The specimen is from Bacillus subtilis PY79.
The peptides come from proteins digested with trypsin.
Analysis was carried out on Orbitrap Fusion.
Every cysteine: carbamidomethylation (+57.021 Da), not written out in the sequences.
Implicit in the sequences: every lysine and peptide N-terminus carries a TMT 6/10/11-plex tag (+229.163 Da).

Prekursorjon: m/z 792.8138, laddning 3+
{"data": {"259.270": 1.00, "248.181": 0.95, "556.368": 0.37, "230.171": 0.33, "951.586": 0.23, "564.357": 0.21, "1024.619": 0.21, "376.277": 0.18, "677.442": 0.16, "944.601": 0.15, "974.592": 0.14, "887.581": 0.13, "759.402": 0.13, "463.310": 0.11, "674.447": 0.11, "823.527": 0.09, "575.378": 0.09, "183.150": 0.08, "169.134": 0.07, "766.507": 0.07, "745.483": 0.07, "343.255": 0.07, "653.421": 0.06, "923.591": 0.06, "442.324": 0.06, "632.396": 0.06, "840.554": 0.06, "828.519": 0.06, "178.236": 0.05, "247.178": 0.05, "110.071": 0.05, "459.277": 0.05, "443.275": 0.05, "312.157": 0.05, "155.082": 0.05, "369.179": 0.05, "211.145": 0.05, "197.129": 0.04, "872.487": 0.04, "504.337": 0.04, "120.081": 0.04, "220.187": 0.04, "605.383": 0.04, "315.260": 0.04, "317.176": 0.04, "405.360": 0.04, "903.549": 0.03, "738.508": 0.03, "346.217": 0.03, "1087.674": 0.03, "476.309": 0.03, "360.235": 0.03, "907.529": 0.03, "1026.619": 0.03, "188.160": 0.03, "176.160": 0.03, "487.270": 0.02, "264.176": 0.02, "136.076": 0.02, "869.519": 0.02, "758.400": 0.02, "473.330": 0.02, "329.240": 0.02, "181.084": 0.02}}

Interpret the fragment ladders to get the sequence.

The precursor at m/z 792.8138, charge 3+, has a neutral mass of 2375.420 Da.

y ions read from the C-terminal end; the starting point is water plus a proton (19.018):
y1 376.277: +357.259 = K(+229.16)
y2 463.310: +87.033 = S
y3 564.357: +101.047 = T
y4 677.442: +113.085 = L/I
y6 887.581: +210.139 = possibly L/I + P
y7 944.601: +57.020 = G
Gap from the last y ion to MH+: 1431.83 = a stretch that the mass alone does not identify

In the b series, reading runs from the N-terminus and begins at a proton (1.007):
b1 343.255: +342.248 = L/I with the terminal +229.16
b2 442.324: +99.069 = V
b3 556.368: +114.044 = N
b4 653.421: +97.053 = P
b5 766.507: +113.086 = L/I
b6 823.527: +57.020 = G
b7 951.586: +128.059 = Q

Joining the ladders at b 951.586 and y 944.601: 481.25 = a stretch that the mass alone does not identify

Combined: LVNPLGQ<481.25>G<210.139>LTSK. These steps give only the mass of each gap. L = Leu or Ile.

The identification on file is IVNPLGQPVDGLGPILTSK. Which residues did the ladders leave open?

- PVDGL: calculated 481.254, observed 481.25
- PI: calculated 210.137, observed 210.139
Its calculated mass is 2375.419 Da, and the precursor gives 2375.420.

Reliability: 99%
Explained peaks: {"whole tag": 230.171, "int PVD": 312.157, "a1": 315.260, "b1": 343.255, "int PVDG": 369.179, "y1": 376.277, "b2": 442.324, "y2": 463.310, "b3": 556.368, "y3": 564.357, "b4": 653.421, "y4": 677.442, "a5": 738.508, "b5": 766.507, "b6": 823.527, "y6": 887.581, "a7": 923.591, "y7": 944.601, "b7": 951.586}